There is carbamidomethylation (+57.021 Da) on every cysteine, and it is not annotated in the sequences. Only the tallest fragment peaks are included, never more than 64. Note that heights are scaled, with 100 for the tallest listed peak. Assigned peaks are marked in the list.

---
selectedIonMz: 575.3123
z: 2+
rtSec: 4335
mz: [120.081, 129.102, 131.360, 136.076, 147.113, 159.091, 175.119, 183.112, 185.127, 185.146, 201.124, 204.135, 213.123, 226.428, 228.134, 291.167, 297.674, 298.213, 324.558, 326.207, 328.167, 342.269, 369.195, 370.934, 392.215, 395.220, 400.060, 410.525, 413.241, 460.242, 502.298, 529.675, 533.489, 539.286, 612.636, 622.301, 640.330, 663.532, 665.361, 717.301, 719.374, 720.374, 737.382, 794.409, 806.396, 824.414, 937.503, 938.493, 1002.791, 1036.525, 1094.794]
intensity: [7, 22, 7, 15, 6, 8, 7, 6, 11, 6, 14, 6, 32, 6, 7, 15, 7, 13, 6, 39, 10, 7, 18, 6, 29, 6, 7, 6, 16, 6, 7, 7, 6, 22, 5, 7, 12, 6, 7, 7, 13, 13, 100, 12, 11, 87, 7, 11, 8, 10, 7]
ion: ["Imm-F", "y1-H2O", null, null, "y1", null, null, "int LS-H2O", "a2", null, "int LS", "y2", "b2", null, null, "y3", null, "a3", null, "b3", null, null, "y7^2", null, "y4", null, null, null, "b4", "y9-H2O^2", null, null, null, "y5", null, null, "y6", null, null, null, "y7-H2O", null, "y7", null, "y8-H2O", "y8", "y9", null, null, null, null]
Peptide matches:
- [Formyl]-ALLSPTFTSGK [very likely]
Error: +2.0 ppm; Matched intensity: 69%; Neutral mass: 1148.610 Da; Residues whose order the peaks leave open: A1-L2

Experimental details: The sample material stems from Mus musculus. Sample conditions: strain: CD-1 IGS. enzyme=trypsin. For these measurements the instrument was Orbitrap Fusion.